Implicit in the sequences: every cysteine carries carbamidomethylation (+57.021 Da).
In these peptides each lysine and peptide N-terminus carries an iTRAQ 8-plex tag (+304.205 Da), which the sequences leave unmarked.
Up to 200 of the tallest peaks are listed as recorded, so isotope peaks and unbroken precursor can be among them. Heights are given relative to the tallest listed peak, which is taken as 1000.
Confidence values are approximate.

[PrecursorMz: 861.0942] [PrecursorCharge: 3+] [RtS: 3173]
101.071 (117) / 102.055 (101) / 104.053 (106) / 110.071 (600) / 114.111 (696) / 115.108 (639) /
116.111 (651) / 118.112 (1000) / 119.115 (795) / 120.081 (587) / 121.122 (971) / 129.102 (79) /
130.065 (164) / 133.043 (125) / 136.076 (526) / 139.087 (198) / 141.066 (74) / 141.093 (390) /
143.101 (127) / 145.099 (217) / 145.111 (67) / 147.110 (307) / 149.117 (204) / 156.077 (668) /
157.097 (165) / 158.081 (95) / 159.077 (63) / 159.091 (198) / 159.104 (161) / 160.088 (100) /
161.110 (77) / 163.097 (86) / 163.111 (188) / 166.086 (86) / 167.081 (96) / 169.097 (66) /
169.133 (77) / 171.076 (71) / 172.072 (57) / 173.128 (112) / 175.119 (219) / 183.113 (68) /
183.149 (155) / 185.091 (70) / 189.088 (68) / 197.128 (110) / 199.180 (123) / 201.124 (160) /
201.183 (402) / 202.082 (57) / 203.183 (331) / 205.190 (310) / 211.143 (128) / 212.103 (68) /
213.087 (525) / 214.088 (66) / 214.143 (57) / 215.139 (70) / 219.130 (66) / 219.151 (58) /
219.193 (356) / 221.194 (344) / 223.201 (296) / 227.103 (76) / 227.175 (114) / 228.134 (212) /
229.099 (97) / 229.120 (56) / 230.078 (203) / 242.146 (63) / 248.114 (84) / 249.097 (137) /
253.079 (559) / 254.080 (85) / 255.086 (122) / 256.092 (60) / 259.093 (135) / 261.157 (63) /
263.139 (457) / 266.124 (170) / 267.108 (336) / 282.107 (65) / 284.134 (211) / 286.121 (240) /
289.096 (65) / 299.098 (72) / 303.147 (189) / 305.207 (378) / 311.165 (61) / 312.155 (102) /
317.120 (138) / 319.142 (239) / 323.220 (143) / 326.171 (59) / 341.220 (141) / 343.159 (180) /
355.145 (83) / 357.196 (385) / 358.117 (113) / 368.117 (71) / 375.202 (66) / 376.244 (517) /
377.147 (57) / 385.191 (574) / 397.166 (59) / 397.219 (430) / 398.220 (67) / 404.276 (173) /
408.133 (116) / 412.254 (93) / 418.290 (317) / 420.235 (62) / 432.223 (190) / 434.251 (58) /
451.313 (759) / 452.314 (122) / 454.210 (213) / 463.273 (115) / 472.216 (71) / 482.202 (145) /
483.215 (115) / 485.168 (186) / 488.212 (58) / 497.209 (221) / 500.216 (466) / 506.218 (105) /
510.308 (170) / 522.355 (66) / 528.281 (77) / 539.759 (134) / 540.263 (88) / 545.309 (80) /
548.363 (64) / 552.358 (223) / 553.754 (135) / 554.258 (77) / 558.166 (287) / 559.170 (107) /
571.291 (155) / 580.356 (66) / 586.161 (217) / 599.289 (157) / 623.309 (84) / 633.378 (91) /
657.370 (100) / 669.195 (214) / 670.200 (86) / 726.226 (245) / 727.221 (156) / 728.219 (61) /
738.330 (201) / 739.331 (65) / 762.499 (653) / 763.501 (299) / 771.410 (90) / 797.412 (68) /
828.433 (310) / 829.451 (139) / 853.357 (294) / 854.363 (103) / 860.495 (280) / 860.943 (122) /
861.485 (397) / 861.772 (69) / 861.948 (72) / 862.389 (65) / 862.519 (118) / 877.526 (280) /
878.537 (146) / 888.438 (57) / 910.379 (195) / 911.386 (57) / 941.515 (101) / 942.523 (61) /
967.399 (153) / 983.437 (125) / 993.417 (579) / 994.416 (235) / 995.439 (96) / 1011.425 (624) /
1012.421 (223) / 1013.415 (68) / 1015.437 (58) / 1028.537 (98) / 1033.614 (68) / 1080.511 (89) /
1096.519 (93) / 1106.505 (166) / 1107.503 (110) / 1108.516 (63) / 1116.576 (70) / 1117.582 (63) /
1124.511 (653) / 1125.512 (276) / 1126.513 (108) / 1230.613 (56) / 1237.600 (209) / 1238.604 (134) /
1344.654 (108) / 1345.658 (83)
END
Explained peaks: 156.077 -> y1, 284.134 -> y2, 397.219 -> y3, 510.308 -> y4, 657.370 -> y5, 771.410 -> y6, 828.433 -> y7, 941.515 -> y8, 1028.537 -> y9, 1230.613 -> y11, 1344.654 -> y12, 376.244 -> b1, 463.273 -> b2, 623.309 -> b3, 738.330 -> b4, 853.357 -> b5, 910.379 -> b6, 1011.425 -> b7, 1124.511 -> b8, 1237.600 -> b9, 266.124 -> y2-H2O, 267.108 -> y2-NH3, 993.417 -> b7-H2O, 1106.505 -> b8-H2O, 983.437 -> a7, 1096.519 -> a8, 343.159 -> internal-IND, 375.202 -> internal-NFI, 432.223 -> internal-LGNF, 101.071 -> imm. Q, 110.071 -> imm. H, 133.043 -> imm. C(cam), 114.111 -> tag reporter, 115.108 -> tag reporter, 116.111 -> tag reporter, 118.112 -> tag reporter, 119.115 -> tag reporter, 121.122 -> tag reporter, 398.220 -> y3 M+1, 739.331 -> b4 M+1, 854.363 -> b5 M+1, 911.386 -> b6 M+1, 942.523 -> y8 M+1, 994.416 -> b7-H2O M+1, 1012.421 -> b7 M+1, 1107.503 -> b8-H2O M+1, 1108.516 -> b8-H2O M+2, 1125.512 -> b8 M+1, 1126.513 -> b8 M+2, 1238.604 -> b9 M+1, 1345.658 -> y12 M+1
Sequence: ASCDDGTLINDSSLGNFIIQH
Confidence in the match: 0.99
PTMs: only the fixed ones
Mass error: +6.8 ppm
Backbone bonds with an ion: 19 of 20
Source protein: Leucine rich repeat only protein 3 (A0A2R3SJZ5)
Protein positions: 331-351
Precursor neutral mass: 2580.261 Da

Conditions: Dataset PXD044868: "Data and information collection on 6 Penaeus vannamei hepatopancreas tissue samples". Material from Penaeus vannamei was analysed. Recorded for this sample: material: hepatopancreas; treatment: white spot syndrome virus infection; time: 12 h post infection. Protease for the digest: trypsin. MS used: Q Exactive HF.